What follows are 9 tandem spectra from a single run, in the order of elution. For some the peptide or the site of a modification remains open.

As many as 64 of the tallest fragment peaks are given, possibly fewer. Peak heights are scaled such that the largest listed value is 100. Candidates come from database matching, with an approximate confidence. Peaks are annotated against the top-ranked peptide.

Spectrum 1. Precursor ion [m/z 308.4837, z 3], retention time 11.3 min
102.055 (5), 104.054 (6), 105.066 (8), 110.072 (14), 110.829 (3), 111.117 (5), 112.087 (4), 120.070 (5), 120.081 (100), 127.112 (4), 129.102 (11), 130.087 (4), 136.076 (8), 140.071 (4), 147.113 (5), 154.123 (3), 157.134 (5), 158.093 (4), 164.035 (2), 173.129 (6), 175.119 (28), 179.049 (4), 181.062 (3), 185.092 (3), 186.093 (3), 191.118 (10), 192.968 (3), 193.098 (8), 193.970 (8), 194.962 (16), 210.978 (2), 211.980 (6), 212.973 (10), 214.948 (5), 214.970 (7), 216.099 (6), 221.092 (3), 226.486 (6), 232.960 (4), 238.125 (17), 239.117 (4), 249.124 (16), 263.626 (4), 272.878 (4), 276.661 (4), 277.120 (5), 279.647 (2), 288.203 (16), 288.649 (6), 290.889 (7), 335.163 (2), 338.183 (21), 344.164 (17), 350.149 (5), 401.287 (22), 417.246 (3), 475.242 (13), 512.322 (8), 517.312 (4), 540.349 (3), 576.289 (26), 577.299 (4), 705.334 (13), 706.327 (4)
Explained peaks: [(175.119, "y1 +R"), (338.183, "y2 +Y"), (475.242, "y3 +H"), (238.125, "y3++"), (576.289, "y4 +T"), (288.649, "y4++"), (705.334, "y5 +E"), (158.093, "y1-NH3"), (279.647, "y4-H2O++"), (344.164, "y5-H2O++"), (191.118, "a2"), (249.124, "internal FE-CO"), (277.120, "internal FE"), (102.055, "E immonium"), (110.072, "H immonium"), (112.087, "R-NH3 immonium"), (120.081, "F immonium"), (136.076, "Y immonium")]
Leading candidate: AFETHYR
Reliability: 99%
Theoretical neutral mass: 922.4297 Da | Precursor error: -0.5 ppm | Organism: Saccharomyces cerevisiae

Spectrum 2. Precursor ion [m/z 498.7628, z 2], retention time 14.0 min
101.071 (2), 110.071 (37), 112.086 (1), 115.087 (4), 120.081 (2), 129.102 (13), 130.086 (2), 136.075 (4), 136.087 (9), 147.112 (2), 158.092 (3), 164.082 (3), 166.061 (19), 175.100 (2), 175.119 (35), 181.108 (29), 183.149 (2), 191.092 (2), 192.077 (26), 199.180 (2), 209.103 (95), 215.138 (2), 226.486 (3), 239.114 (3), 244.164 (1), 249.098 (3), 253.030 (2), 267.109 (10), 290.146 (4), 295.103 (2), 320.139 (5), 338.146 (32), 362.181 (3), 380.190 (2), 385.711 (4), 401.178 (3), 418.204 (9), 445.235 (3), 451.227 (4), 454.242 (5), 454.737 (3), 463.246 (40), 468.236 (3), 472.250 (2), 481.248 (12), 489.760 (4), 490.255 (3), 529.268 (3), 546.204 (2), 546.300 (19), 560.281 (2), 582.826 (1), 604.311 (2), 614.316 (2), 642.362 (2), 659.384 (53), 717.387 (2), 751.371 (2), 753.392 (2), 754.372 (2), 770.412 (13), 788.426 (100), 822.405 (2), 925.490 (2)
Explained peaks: [(175.119, "y1 +R"), (290.146, "y2 +D"), (418.204, "y3 +Q"), (546.300, "y4 +K"), (659.384, "y5 +L"), (788.426, "y6 +E"), (925.490, "y7 +H"), (463.246, "y7++"), (209.103, "b2 +AH"), (338.146, "b3 +E"), (451.227, "b4 +L"), (822.405, "b7 +KQD"), (158.092, "y1-NH3"), (401.178, "y3-NH3"), (529.268, "y4-NH3"), (642.362, "y5-NH3"), (770.412, "y6-H2O"), (385.711, "y6-H2O++"), (454.242, "y7-H2O++"), (454.737, "y7-NH3++"), (191.092, "b2-H2O"), (320.139, "b3-H2O"), (181.108, "a2"), (489.760, "prec-H2O++"), (490.255, "prec-NH3++"), (239.114, "internal HE-CO"), (249.098, "internal HE-H2O"), (267.109, "internal HE"), (362.181, "internal HEL-H2O"), (380.190, "internal HEL"), (101.071, "Q immonium"), (110.071, "H immonium"), (112.086, "R-NH3 immonium")]
Leading candidate: AHELKQDR
Reliability: 99%
Theoretical neutral mass: 995.5148 Da | Precursor error: -3.8 ppm | Organism: Saccharomyces cerevisiae

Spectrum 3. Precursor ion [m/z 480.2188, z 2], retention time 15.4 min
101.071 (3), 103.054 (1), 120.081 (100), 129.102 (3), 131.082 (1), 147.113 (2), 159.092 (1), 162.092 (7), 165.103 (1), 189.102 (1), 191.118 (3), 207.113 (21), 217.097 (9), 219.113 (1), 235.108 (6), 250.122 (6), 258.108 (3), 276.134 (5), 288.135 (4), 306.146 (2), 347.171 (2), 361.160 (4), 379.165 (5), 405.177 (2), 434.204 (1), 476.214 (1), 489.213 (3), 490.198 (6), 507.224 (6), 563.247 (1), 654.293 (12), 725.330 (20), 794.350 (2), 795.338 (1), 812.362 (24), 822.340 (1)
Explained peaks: [(147.113, "y1 +K"), (250.122, "y2 +C"), (379.165, "y3 +E"), (507.224, "y4 +Q"), (654.293, "y5 +F"), (725.330, "y6 +A"), (812.362, "y7 +S"), (235.108, "b2 +FS"), (306.146, "b3 +A"), (129.102, "y1-H2O"), (489.213, "y4-H2O"), (490.198, "y4-NH3"), (794.350, "y7-H2O"), (795.338, "y7-NH3"), (217.097, "b2-H2O"), (288.135, "b3-H2O"), (207.113, "a2"), (191.118, "internal AF-CO"), (219.113, "internal AF"), (258.108, "internal QE"), (276.134, "internal FQ"), (347.171, "internal AFQ"), (405.177, "internal FQE"), (434.204, "internal SAFQ"), (476.214, "internal AFQE"), (101.071, "Q immonium"), (120.081, "F immonium")]
Leading candidate: FSAFQECK
Reliability: 99%
Theoretical neutral mass: 958.4219 Da | Precursor error: +1.2 ppm | Organism: Saccharomyces cerevisiae

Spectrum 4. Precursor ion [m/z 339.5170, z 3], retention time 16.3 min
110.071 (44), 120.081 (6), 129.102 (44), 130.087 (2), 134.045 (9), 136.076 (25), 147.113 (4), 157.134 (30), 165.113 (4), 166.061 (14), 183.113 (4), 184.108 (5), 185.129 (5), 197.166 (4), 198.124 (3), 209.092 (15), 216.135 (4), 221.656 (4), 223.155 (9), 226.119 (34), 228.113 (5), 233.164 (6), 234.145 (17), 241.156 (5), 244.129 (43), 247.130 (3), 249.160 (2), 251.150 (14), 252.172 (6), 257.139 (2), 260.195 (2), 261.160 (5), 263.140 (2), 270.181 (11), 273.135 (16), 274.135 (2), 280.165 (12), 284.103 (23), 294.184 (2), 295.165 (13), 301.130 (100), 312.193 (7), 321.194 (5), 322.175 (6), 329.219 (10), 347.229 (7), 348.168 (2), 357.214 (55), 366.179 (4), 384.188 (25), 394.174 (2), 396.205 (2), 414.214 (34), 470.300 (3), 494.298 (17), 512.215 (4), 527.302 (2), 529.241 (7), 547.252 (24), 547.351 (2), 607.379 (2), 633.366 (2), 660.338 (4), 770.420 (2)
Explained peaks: [(134.045, "y1 +D"), (247.130, "y2 +L"), (384.188, "y3 +H"), (547.252, "y4 +Y"), (660.338, "y5 +L"), (244.129, "b2 +DK"), (357.214, "b3 +I"), (470.300, "b4 +L"), (633.366, "b5 +Y"), (770.420, "b6 +H"), (366.179, "y3-H2O"), (529.241, "y4-H2O"), (226.119, "b2-H2O"), (216.135, "a2"), (329.219, "a3"), (414.214, "internal LYH"), (527.302, "internal ILYH"), (110.071, "H immonium"), (136.076, "Y immonium")]
Leading candidate: DKILYHLD
Reliability: 99%
Theoretical neutral mass: 1015.5338 Da | Precursor error: -4.6 ppm | Organism: Saccharomyces cerevisiae

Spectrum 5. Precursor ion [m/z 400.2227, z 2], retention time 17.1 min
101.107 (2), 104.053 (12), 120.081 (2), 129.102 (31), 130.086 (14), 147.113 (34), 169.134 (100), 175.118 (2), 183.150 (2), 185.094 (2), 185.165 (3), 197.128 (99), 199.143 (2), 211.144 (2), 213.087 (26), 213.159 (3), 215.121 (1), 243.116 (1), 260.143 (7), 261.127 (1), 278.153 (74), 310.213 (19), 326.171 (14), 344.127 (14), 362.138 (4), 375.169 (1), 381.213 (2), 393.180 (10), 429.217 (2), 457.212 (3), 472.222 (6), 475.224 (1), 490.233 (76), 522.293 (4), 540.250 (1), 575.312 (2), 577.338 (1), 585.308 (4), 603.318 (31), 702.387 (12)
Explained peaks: [(147.113, "y1 +K"), (278.153, "y2 +M"), (393.180, "y3 +D"), (490.233, "y4 +P"), (603.318, "y5 +I"), (702.387, "y6 +V"), (197.128, "b2 +PV"), (310.213, "b3 +I"), (522.293, "b5 +PD"), (129.102, "y1-H2O"), (130.086, "y1-NH3"), (260.143, "y2-H2O"), (261.127, "y2-NH3"), (375.169, "y3-H2O"), (472.222, "y4-H2O"), (585.308, "y5-H2O"), (169.134, "a2"), (183.150, "internal IP-CO"), (185.094, "internal PD-CO"), (185.165, "internal VI-CO"), (211.144, "internal IP"), (213.087, "internal PD"), (213.159, "internal VI"), (326.171, "internal IPD"), (344.127, "internal PDM"), (457.212, "internal IPDM"), (101.107, "K immonium"), (104.053, "M immonium")]
Leading candidate: PVIPDMK
Reliability: 99%
Theoretical neutral mass: 798.4310 Da | Precursor error: -0.1 ppm | Organism: Saccharomyces cerevisiae

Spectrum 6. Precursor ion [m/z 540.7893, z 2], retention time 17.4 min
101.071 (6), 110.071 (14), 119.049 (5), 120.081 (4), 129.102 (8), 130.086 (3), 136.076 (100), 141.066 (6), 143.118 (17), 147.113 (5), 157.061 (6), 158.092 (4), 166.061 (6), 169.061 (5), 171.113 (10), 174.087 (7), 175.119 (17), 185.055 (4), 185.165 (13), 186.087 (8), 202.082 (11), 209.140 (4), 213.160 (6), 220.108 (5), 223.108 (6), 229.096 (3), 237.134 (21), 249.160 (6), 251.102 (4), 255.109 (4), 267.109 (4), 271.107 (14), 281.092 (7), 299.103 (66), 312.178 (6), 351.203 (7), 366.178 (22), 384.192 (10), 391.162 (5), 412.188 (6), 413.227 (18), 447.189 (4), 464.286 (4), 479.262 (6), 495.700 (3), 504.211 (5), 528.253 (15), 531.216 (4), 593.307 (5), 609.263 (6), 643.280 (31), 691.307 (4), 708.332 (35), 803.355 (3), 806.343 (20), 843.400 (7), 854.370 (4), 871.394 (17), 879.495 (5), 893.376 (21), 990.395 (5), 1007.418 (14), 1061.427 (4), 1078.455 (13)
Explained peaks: [(147.113, "y1 +K"), (351.203, "y3 +GF"), (464.286, "y4 +I"), (879.495, "y8"), (202.082, "b2 +SN"), (129.102, "y1-H2O"), (130.086, "y1-NH3"), (185.055, "b2-NH3"), (271.107, "b3-H2O"), (174.087, "a2"), (120.081, "F immonium")]
Leading candidate: SNSNTLIGFK
Reliability: 85%
Other possibilities: something unlisted 15%
Theoretical neutral mass: 1079.5611 Da | Precursor error: +2.7 ppm | Organism: Saccharomyces cerevisiae

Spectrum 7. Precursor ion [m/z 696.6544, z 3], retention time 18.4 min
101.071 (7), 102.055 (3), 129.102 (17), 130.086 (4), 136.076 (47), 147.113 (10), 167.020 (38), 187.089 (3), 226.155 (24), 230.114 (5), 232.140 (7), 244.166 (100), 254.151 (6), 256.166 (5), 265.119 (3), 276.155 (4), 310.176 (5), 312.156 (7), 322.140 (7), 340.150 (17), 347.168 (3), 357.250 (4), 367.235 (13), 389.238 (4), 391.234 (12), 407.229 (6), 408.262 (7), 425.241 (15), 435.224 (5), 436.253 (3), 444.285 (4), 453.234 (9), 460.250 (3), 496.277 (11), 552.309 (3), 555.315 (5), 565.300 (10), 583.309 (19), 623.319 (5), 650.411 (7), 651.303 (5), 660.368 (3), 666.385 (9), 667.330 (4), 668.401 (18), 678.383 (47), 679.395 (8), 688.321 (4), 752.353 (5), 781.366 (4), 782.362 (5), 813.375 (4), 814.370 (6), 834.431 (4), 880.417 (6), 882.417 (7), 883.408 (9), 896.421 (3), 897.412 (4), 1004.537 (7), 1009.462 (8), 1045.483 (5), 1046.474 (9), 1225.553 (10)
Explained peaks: [(147.113, "y1 +K"), (276.155, "y2 +E"), (389.238, "y3 +L"), (552.309, "y4 +Y"), (667.330, "y5 +D"), (781.366, "y6 +N"), (882.417, "y7 +T"), (1045.483, "y8 +Y"), (651.303, "b5"), (814.370, "b6 +Y"), (129.102, "y1-H2O"), (130.086, "y1-NH3"), (897.412, "b7-H2O"), (101.071, "Q immonium"), (102.055, "E immonium"), (136.076, "Y immonium")]
Leading candidate: KTQ[Deamidated]EYYTQYTNDYLEK
Reliability: 60%
Other possibilities: KTQEYYTQ[Deamidated]YTNDYLEK 15%; KTQEYYTQYTN[Deamidated]DYLEK 10%
Same sequence; the site is what is uncertain.
Organism: Saccharomyces cerevisiae

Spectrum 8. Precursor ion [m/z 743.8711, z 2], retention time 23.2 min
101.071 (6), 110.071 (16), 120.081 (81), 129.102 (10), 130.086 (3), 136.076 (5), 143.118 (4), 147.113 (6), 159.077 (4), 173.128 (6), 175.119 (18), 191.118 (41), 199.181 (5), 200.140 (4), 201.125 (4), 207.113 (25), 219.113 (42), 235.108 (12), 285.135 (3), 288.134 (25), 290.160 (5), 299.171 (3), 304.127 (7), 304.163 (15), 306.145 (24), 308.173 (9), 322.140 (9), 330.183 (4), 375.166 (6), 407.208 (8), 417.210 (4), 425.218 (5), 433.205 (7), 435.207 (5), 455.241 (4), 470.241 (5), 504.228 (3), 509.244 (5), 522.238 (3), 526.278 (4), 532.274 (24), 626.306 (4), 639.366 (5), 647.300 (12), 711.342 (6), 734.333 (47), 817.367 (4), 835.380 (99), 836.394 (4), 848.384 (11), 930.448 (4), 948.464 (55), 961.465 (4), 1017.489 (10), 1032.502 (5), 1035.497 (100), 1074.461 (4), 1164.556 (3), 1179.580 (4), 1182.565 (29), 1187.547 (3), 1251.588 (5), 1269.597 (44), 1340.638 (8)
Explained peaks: [(147.113, "y1 +K"), (848.384, "y8"), (961.465, "y9 +L"), (1032.502, "y10 +A"), (1179.580, "y11 +F"), (308.173, "b3 +GLH"), (455.241, "b4 +F"), (526.278, "b5 +A"), (639.366, "b6 +L"), (1340.638, "b13"), (129.102, "y1-H2O"), (130.086, "y1-NH3"), (290.160, "b3-H2O"), (143.118, "a2"), (110.071, "H immonium"), (120.081, "F immonium")]
Leading candidate: GLHFALPCADDTVK
Reliability: 60%
Other possibilities: something unlisted 40%

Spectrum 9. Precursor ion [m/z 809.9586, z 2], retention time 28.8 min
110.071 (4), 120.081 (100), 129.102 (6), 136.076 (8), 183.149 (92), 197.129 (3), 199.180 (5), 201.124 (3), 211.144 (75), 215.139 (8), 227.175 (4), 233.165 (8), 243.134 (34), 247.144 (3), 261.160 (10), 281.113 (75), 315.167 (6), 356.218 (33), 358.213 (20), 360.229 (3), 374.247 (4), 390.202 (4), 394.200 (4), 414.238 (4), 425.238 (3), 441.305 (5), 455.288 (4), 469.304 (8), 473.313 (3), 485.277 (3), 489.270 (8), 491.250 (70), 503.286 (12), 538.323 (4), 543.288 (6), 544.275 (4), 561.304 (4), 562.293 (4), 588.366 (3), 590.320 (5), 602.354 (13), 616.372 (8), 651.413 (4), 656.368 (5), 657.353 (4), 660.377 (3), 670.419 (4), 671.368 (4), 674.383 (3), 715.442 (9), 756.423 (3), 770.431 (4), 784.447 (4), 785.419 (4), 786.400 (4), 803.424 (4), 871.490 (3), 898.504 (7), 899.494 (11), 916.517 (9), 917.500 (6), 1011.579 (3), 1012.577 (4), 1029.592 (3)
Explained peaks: [(281.113, "y2 +FD"), (394.200, "y3 +I"), (491.250, "y4 +P"), (590.320, "y5 +V"), (243.134, "b2 +IE"), (356.218, "b3 +L"), (469.304, "b4 +I"), (616.372, "b5 +F"), (715.442, "b6 +V"), (916.517, "b8 +NS"), (1029.592, "b9 +L"), (898.504, "b8-H2O"), (899.494, "b8-NH3"), (1011.579, "b9-H2O"), (1012.577, "b9-NH3"), (215.139, "a2"), (441.305, "a4"), (183.149, "internal PI-CO"), (197.129, "internal VP"), (199.180, "internal LI-CO"), (201.124, "internal SL"), (211.144, "internal PI"), (227.175, "internal LI"), (233.165, "internal IF-CO"), (247.144, "internal FV"), (261.160, "internal IF"), (315.167, "internal NSL"), (358.213, "internal PIF"), (360.229, "internal IFV"), (374.247, "internal LIF"), (414.238, "internal VNSL"), (473.313, "internal LIFV"), (503.286, "internal ELIF"), (120.081, "F immonium")]
Leading candidate: IELIFVNSLVPIFD
Reliability: 99%
Theoretical neutral mass: 1617.9018 Da | Precursor error: +0.5 ppm | Organism: Saccharomyces cerevisiae

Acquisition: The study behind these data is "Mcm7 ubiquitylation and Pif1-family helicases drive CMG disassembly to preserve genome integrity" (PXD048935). In terms of species, the sample is from Saccharomyces cerevisiae. Digest: trypsin. Measured on Orbitrap Exploris 480.